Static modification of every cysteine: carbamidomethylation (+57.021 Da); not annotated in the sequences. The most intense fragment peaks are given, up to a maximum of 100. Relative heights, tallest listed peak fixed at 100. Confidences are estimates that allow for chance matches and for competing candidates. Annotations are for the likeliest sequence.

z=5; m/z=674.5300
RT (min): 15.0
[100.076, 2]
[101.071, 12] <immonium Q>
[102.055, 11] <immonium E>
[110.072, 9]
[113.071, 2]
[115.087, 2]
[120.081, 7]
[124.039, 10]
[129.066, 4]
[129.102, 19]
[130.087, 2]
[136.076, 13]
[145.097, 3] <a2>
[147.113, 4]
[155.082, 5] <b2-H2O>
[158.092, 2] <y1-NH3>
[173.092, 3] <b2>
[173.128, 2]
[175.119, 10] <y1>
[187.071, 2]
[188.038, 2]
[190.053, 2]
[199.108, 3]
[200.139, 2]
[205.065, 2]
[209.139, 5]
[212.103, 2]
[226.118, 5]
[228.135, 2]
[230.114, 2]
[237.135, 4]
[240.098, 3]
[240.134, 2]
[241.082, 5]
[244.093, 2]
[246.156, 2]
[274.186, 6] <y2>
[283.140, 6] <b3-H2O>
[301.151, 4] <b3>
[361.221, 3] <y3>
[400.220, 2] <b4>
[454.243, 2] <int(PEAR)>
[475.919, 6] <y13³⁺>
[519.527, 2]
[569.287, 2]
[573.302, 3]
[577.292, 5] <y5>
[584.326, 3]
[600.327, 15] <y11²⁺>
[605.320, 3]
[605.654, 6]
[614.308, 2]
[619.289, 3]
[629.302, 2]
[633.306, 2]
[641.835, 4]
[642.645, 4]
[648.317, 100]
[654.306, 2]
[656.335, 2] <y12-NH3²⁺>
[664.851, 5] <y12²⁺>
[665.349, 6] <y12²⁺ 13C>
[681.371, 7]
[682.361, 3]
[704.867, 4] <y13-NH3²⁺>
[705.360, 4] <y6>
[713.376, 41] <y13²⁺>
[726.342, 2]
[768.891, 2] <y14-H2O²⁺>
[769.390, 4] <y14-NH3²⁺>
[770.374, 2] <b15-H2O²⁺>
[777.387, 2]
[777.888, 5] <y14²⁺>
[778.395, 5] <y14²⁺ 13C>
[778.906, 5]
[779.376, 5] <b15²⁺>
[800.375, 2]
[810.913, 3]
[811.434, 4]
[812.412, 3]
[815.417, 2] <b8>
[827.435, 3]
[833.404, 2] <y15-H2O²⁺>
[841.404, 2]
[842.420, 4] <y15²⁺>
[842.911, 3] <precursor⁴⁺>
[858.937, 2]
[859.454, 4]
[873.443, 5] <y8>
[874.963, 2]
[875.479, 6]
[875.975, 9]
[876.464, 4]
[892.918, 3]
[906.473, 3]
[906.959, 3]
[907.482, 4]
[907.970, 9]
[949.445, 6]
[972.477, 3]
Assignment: ATQVGEKTPKDESAN[+0.9840]QEEPEARVPAQSESVR - 0.85 / ATQVGEKTPKDESANQ[+0.9840]EEPEARVPAQSESVR - 0.10 / ATQVGEKTPKDESANQEEPEARVPAQSESVR selected as M+1 - 0.05
PTMs: deamidation on N15 | Elemental formula: C138H226N42O56 | Monoisotopic mass: 3367.6128 Da | Precursor mass error: +0.2 ppm | Taxon: Homo sapiens | Precursor neutral mass: 3367.614 Da | Stretches of unproven order: A1-T2, G5-T8, P9-N15, A21-V23, P24-A25, S27-E28

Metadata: The origin of the sample is Homo sapiens. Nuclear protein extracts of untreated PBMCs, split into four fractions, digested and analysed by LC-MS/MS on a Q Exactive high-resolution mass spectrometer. Sample conditions: material: peripheral blood mononuclear cells; treatment: untreated control; extract: nuclear proteins; method: Q Exactive LC-MS/MS. Proteolysis: trypsin. Ion dissociation was performed by HCD.